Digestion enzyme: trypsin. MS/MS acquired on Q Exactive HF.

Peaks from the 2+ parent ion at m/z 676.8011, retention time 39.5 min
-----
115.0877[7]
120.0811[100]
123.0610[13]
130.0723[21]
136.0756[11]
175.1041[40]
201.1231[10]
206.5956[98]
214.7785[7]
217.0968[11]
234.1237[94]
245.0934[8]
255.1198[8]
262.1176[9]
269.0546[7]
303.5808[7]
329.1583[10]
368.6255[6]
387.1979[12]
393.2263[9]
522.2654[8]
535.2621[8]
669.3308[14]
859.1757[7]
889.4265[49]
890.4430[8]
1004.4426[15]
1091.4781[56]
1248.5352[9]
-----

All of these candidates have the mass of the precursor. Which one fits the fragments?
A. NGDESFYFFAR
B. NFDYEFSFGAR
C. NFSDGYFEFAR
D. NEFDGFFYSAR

Result: C, NFSDGYFEFAR. The counts of b and y ions that match are 1 for A, 2 for B, 7 for C and 0 for D.

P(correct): 99%
Fragment matches:
m/z 120.0811: imm. F
m/z 136.0756: imm. Y
m/z 234.1237: a(2)
m/z 245.0934: b(2)-NH3
m/z 262.1176: b(2)
m/z 393.2263: y(3)
m/z 522.2654: y(4)
m/z 669.3308: y(5)
m/z 889.4265: y(7)
m/z 1004.4426: y(8)
m/z 1091.4781: y(9)